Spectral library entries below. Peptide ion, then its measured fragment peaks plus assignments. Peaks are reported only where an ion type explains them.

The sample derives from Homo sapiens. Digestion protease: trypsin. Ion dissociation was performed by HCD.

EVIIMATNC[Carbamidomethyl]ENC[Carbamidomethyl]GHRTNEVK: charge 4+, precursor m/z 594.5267
102.055	22	a1
104.053	28	immonium M
110.071	94	immonium H
129.102	49	y1-18
130.086	34	y1-17
133.043	12	immonium C(cam)
145.097	6	internal-AT-28
147.113	50	y1
173.091	10	internal-AT
175.090	25	internal-MA-28
199.180	52	internal-II-28
201.123	100	a2
203.085	17	internal-MA
211.107	17	b2-18
216.097	10	internal-TN
217.137	43	internal-IM-28
227.175	27	internal-II
229.118	45	b2
245.131	16	internal-IM
246.181	32	y2
304.131	10	internal-MAT
324.191	26	b3-18
342.202	23	b3
437.275	19	b4-18
550.763	11	y9^2
590.311	9	y5
607.786	30	y10^2
663.302	17	y11-18^2
672.307	26	y11^2
743.813	9	y12-17^2
744.311	12	y12-17^2+i
746.411	11	y6
752.325	57	y12^2
800.830	20	y13-17^2
809.344	55	y13^2
851.362	26	y14-17^2
859.868	61	y14^2
886.377	13	y15-18^2
886.879	28	y15-17^2
895.386	56	y15^2
940.488	14	y8
952.390	12	y16-17^2
960.907	35	y16^2
1214.560	6	y10
Confidence in the match: 0.99

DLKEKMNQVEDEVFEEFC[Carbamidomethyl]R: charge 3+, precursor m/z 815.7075
101.072	25	immonium Q
102.056	22	immonium E
104.053	13	immonium M
120.081	83	immonium F
133.043	10	immonium C(cam)
158.093	8	y1-17
175.119	43	y1
201.124	100	a2
229.118	27	b2
318.124	11	y2-17
344.147	9	internal-VED
357.215	6	b3
406.160	10	internal-FEE
465.190	6	y3-17
468.248	9	b4-18
482.218	32	y3
486.254	14	b4
611.263	48	y4
740.298	42	y5
887.373	92	y6
970.464	5	b8-17
986.444	32	y7
1069.526	9	b9-17
1086.540	9	b9
1115.480	16	y8
1230.504	19	y9
1359.552	20	y10
Confidence in the match: 0.99

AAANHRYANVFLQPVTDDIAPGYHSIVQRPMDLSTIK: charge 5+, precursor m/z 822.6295
298.175	6	internal-PVT
332.109	15	internal-TDD
413.204	9	internal-PVTD
445.193	3	internal-TDDI
485.236	28	b9^2
528.230	27	internal-PVTDD
534.770	51	b10^2
561.361	17	y5
608.305	59	b11^2
621.323	4	b6
641.315	7	internal-PVTDDI
648.013	31	y17^3
664.847	44	b12^2
671.691	7	y18^3
720.365	4	b13-17^2
728.876	79	b13^2
744.417	6	y13^2
812.947	9	y14^2
813.445	11	y14^2+i
826.937	9	b15^2
827.436	10	b15^2+i
855.422	7	b8
885.128	28	y24^3
904.479	6	y8
922.988	7	y16^2
962.502	6	y17-18^2
963.010	7	y17-17^2
969.466	9	b9
971.515	100	y17^2
983.970	8	b18-17^2
992.490	23	b18^2
1007.034	38	y18^2
1040.534	10	a10
1049.023	5	b19^2
1063.580	9	y19^2
1068.535	20	b10
1084.551	7	b20^2
1121.089	8	y20^2
1121.590	13	y20^2+i
1178.605	8	y21^2
1179.103	12	y21^2+i
1187.610	3	a11
1188.622	5	a11+i
1215.602	16	b11
1229.137	24	y22^2
1287.704	4	y11
1300.693	6	a12
1327.192	7	y24^2
1328.685	30	b12
1456.745	41	b13
1487.831	5	y13
Confidence in the match: 0.99

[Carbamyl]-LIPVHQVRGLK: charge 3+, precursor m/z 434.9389
110.071	43	immonium H
112.087	2	immonium R-17
129.102	74	a1
130.086	14	y1-17
147.113	22	y1
157.097	49	b1
169.134	20	internal-PV-28
197.129	7	internal-PV
237.134	5	internal-VH
270.183	6	b2
317.218	2	y3
334.188	5	internal-PVH
345.214	14	y9^3
419.256	56	y7^2
462.247	3	internal-PVHQ
468.791	16	y8^2
473.317	2	y4
508.810	6	y9-17^2
517.317	100	y9^2
572.392	10	y5
573.859	9	y10^2
683.417	2	y6-17
700.449	22	y6
820.492	4	y7-17
837.509	28	y7
936.580	2	y8
Confidence in the match: 0.99